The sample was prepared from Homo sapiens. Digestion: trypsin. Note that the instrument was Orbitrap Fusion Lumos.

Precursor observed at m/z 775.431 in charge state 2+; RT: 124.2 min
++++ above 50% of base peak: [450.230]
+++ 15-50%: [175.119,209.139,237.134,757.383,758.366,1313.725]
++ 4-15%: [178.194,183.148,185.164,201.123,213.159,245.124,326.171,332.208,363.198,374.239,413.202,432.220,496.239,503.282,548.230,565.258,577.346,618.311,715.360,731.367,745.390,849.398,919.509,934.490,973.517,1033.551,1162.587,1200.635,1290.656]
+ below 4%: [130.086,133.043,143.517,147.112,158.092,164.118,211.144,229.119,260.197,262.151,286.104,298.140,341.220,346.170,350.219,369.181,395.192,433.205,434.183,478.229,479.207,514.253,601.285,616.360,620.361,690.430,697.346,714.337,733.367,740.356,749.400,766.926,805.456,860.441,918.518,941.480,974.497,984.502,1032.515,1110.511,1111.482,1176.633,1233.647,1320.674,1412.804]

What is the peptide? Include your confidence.
HVLNLLDEIENIK
Reliability: 99%

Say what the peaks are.
209.139 a2; 237.134 b2; 1313.725 y11; 332.208 b3-H2O; 973.517 y8; 934.490 b8; 1200.635 y10; 374.239 y3; 503.282 y4; 577.346 b5; 1290.656 b11; 860.441 y7; 690.430 b6; 1176.633 b10; 616.360 y5; 1412.804 y12; 147.112 y1; 766.926 p-NH3++; 130.086 y1-NH3; 350.219 b3; 805.456 b7; 341.220 internal-LNL; 260.197 y2